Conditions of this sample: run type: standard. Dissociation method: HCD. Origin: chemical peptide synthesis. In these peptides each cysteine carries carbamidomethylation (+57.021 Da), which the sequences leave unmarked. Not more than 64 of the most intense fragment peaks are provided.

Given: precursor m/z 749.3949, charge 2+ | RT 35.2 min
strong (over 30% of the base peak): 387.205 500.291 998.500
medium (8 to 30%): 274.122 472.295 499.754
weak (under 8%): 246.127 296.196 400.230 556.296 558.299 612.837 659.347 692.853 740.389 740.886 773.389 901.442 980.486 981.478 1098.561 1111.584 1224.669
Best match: LCLIPQNTGTPQR (99%)
Modified residues: only the fixed ones
Formula: C63H108N20O20S
Theoretical neutral mass: 1496.7769 Da
Matched intensity: 98%
Bonds covered: 9 of 12
Order not shown by the fragments: G9-T10, P11-R13
Ions assigned: 246.13 (a2) | 274.12 (b2) | 387.21 (b3) | 400.23 (y3) | 472.30 (a4) | 499.75 (y9 2+) | 500.29 (b4) | 556.30 (y10 2+) | 558.30 (y5) | 612.84 (y11 2+) | 659.35 (y6) | 692.85 (y12 2+) | 740.39 (prec-H2O 2+) | 740.89 (prec-NH3 2+) | 773.39 (y7) | 901.44 (y8) | 980.49 (b9-NH3) | 981.48 (y9-NH3) | 998.50 (y9) | 1098.56 (b10) | 1111.58 (y10) | 1224.67 (y11)